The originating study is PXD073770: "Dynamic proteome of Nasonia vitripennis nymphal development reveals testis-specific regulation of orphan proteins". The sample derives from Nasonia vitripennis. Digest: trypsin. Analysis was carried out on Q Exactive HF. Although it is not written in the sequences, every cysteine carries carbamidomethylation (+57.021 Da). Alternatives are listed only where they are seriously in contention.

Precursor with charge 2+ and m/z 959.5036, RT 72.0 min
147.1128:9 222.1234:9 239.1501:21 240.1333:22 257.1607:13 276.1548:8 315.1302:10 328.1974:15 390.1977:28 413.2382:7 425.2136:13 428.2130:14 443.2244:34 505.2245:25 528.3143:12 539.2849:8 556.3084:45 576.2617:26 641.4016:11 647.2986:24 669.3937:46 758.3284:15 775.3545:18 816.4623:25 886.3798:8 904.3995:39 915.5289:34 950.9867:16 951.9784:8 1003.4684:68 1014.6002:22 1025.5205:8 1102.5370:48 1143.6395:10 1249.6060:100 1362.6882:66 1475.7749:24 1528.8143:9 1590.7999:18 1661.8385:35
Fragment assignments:
* 147.1128 = y1
* 239.1501 = b2-H2O
* 240.1333 = b2-NH3
* 257.1607 = b2
* 276.1548 = y2
* 315.1302 = internal QAD
* 328.1974 = b3
* 390.1977 = y3
* 413.2382 = internal ADII
* 425.2136 = b4-H2O
* 428.2130 = internal QADI
* 443.2244 = b4
* 505.2245 = y4
* 528.3143 = a5
* 539.2849 = b5-NH3
* 556.3084 = b5
* 576.2617 = y5
* 641.4016 = a6
* 647.2986 = y6
* 669.3937 = b6
* 758.3284 = y7-NH3
* 775.3545 = y7
* 816.4623 = b7
* 904.3995 = y8
* 915.5289 = b8
* 950.9867 = precursor-NH3++
* 1003.4684 = y9
* 1014.6002 = b9
* 1102.5370 = y10
* 1143.6395 = b10
* 1249.6060 = y11
* 1362.6882 = y12
* 1475.7749 = y13
* 1590.7999 = y14
* 1661.8385 = y15
Peptide call: KQADIIFVVEQAADNEK, very high
Mods: none
Elemental formula: C84H136N22O29
Calculated mass: 1916.9844 Da
Mass error: +4.3 ppm
Matched intensity: 96%
Cleavages seen: 15 of 16
Neutral mass: 1916.993 Da